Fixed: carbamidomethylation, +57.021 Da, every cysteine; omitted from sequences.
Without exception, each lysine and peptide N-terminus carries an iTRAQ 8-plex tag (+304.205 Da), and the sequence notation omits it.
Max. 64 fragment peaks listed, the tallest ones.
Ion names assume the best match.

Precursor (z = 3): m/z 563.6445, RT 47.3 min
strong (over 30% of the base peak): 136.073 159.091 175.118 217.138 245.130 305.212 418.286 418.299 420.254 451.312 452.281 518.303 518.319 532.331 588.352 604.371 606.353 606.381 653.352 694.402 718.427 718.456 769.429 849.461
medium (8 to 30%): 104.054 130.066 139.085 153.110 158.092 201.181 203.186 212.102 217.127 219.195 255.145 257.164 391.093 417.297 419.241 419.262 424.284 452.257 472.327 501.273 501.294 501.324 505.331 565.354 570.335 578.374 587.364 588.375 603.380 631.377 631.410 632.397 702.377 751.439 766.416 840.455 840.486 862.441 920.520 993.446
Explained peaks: 175.118 = y1; 518.303 = y4; 718.427 = y6; 849.461 = y7; 920.520 = y8; 418.299 = b1; 606.381 = b3; 769.429 = b4; 840.486 = b5; 158.092 = y1-NH3; 257.164 = y2-NH3; 501.273 = y4-NH3; 588.375 = b3-H2O; 751.439 = b4-H2O; 578.374 = a3; 104.054 = Imm-M; 136.073 = Imm-Y; 305.212 = whole tag
Peptide call: LTSYAMSIPFVR (prob. 99%)
Mods: only the fixed ones
Molecular formula: C71[13C]7H125N18[15N]O20S
Calculated mass: 1687.9274 Da
Bond coverage: 7 of 11
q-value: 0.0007
Source protein: enoyl-CoA hydratase (HADHA, A0ABI7XMS2)
Position in protein: 268-279
Taxon: Felis catus
Measured neutral mass: 1687.912 Da
Order not fixed by the main ion series: T2-S3, S7-I8, P9-V11

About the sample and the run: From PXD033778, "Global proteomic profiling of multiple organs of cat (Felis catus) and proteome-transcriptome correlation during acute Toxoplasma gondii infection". Organism: Felis catus. The peptides result from digestion with trypsin. Spectra from TripleTOF 5600.